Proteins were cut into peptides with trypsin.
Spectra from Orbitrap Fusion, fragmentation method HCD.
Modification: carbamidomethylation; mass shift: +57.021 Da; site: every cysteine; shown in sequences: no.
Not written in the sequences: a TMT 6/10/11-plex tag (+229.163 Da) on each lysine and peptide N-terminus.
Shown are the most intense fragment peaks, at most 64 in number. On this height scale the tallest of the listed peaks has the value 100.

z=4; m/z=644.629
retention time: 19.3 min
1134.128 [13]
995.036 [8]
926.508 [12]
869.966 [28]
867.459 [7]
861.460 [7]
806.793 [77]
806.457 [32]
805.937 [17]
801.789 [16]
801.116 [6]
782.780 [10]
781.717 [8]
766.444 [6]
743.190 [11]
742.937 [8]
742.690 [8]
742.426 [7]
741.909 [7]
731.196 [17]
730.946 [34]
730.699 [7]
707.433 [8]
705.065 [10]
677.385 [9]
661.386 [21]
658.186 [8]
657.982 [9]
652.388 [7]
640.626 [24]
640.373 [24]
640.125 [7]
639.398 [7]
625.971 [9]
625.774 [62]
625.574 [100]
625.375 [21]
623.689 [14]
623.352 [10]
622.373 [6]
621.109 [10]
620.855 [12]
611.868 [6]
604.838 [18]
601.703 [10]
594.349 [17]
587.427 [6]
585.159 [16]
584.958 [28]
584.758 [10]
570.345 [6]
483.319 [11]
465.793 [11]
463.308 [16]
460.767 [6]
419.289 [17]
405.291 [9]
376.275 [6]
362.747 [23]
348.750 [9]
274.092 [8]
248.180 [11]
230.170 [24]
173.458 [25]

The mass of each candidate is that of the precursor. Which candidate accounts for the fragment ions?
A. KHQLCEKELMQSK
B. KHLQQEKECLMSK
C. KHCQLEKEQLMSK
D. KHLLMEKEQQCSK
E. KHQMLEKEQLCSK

B. b and y ion matches: 9 for A, 20 for B, 11 for C, 9 for D and 7 for E.

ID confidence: 99%
Ion assignments:
ion	m/z
y1	376.275
y2	463.308
y3	594.349
y4	707.433
y5	867.459
y7²⁺	677.385
y8²⁺	741.909
y9²⁺	805.937
y10²⁺	869.966
y11²⁺	926.508
y12²⁺	995.036
b1	587.427
b2²⁺	362.747
b3²⁺	419.289
b4²⁺	483.319
b6²⁺	611.868
b8³⁺	570.345
b9³⁺	623.689
b10³⁺	661.386
b11³⁺	705.065
y10-NH3²⁺	861.460
precursor-H2O⁴⁺	640.125
precursor-NH3⁴⁺	640.373
cleaved tag	230.170
precursor-NH3⁴⁺ M+1	640.626